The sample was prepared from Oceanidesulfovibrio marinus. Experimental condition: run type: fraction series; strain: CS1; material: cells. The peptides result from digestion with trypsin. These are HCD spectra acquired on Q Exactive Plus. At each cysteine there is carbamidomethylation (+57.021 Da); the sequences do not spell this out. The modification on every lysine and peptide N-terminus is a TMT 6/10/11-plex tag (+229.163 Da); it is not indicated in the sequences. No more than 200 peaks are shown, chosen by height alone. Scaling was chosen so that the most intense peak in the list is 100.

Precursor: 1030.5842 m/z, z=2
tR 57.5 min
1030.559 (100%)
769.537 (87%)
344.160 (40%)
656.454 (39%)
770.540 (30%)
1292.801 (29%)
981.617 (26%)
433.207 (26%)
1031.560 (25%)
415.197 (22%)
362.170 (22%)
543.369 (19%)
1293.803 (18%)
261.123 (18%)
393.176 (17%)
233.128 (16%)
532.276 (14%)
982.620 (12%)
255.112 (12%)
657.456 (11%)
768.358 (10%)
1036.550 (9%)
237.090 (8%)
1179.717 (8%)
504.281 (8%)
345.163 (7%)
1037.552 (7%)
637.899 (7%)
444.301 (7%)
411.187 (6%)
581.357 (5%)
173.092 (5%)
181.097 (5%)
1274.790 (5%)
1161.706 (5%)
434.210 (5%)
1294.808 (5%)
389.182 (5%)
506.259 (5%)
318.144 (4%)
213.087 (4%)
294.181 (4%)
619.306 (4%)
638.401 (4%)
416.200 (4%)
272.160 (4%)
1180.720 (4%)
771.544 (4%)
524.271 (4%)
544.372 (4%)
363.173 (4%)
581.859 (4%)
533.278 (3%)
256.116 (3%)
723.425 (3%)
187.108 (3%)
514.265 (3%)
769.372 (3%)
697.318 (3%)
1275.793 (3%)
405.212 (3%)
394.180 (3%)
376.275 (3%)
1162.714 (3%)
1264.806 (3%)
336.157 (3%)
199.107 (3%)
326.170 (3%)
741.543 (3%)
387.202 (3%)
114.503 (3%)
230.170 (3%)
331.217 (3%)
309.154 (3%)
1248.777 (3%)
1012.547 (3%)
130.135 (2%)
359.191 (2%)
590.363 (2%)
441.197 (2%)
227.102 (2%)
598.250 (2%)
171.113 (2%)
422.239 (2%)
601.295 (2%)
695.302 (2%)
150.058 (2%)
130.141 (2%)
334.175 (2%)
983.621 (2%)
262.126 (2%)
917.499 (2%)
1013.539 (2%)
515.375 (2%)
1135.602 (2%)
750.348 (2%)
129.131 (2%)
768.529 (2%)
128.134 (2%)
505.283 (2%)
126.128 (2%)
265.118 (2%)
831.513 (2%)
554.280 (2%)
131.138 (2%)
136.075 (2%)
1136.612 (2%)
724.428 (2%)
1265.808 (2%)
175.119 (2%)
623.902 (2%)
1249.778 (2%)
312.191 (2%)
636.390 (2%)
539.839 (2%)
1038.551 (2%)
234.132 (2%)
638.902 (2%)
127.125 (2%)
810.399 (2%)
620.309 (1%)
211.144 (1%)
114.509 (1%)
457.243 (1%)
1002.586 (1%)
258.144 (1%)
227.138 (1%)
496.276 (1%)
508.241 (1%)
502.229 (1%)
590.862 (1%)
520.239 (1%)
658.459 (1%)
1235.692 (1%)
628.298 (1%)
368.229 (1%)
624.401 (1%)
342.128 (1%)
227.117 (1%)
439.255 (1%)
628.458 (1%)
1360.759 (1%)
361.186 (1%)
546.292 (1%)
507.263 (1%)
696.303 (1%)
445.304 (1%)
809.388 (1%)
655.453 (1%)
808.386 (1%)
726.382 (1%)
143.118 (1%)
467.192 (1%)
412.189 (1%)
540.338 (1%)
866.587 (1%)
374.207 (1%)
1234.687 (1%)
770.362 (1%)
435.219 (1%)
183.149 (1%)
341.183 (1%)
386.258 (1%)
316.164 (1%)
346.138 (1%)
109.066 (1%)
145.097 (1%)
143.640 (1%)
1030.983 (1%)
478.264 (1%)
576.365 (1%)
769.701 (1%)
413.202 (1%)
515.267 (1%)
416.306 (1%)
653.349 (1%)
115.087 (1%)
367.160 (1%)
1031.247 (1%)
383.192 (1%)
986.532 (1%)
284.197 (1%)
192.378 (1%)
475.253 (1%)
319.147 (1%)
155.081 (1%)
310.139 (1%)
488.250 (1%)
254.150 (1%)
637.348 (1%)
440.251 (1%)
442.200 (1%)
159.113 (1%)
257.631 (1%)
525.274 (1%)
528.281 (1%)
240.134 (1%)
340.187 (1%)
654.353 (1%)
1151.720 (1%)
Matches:
#1 TLVLLPDPTLPYTAVSM	0.99
Modified residues: only the fixed ones | Chemical formula: C93[13C]4H159N18[15N]O27S | Theoretical neutral mass: 2059.1478 Da | Cleavages seen: 13 of 16
Peak identities: 126.128 -> tag reporter | 127.125 -> tag reporter | 128.134 -> tag reporter | 129.131 -> tag reporter | 130.135 -> tag reporter | 130.141 -> tag reporter | 131.138 -> tag reporter | 136.075 -> immonium Y | 143.118 -> internal AV-CO | 145.097 -> internal TA-CO | 150.058 -> y(1) | 155.081 -> internal TA-H2O | 159.113 -> internal VS-CO | 171.113 -> internal AV | 173.092 -> internal TA | 181.097 -> internal PT-H2O | 183.149 -> internal LP-CO | 187.108 -> internal VS | 199.107 -> internal PT | 211.144 -> internal LP | 213.087 -> internal PD | 230.170 -> tag ion | 233.128 -> internal PY-CO | 234.132 -> internal PY-CO+i | 237.090 -> y(2) | 240.134 -> internal AVS-H2O | 254.150 -> internal TAV-H2O | 258.144 -> internal AVS | 261.123 -> internal PY | 262.126 -> internal PY+i | 265.118 -> internal YT | 272.160 -> internal TAV | 294.181 -> internal PTL-H2O | 310.139 -> internal PDP | 312.191 -> internal PTL | 318.144 -> y(3)-H2O | 319.147 -> y(3)-H2O+i | 326.170 -> internal LPD | 331.217 -> b(1) | 336.157 -> y(3) | 344.160 -> internal PYT-H2O | 345.163 -> internal PYT-H2O+i | 359.191 -> internal TAVS | 362.170 -> internal PYT | 363.173 -> internal PYT+i | 374.207 -> internal LPY | 389.182 -> y(4)-H2O | 411.187 -> internal PDPT | 412.189 -> internal PDPT+i | 416.306 -> a(2) | 433.207 -> internal PYTA | 434.210 -> internal PYTA+i | 439.255 -> internal LLPD | 444.301 -> b(2) | 445.304 -> b(2)+i | 475.253 -> internal TLPY | 508.241 -> y(5) | 515.375 -> a(3) | 524.271 -> internal PDPTL | 525.274 -> internal PDPTL+i | 532.276 -> internal PYTAV | 533.278 -> internal PYTAV+i | 543.369 -> b(3) | 544.372 -> b(3)+i | 619.306 -> internal PYTAVS | 620.309 -> internal PYTAVS+i | 628.458 -> a(4) | 656.454 -> b(4) | 657.456 -> b(4)+i | 658.459 -> b(4)+2i | 741.543 -> a(5) | 750.348 -> y(7)-H2O | 768.358 -> y(7) | 769.537 -> b(5) | 770.540 -> b(5)+i | 771.544 -> b(5)+2i | 866.587 -> b(6) | 981.617 -> b(7) | 982.620 -> b(7)+i | 983.621 -> b(7)+2i | 1151.720 -> a(9) | 1161.706 -> b(9)-H2O | 1162.714 -> b(9)-H2O+i | 1179.717 -> b(9) | 1180.720 -> b(9)+i | 1264.806 -> a(10) | 1265.808 -> a(10)+i | 1274.790 -> b(10)-H2O | 1275.793 -> b(10)-H2O+i | 1292.801 -> b(10) | 1293.803 -> b(10)+i | 1294.808 -> b(10)+2i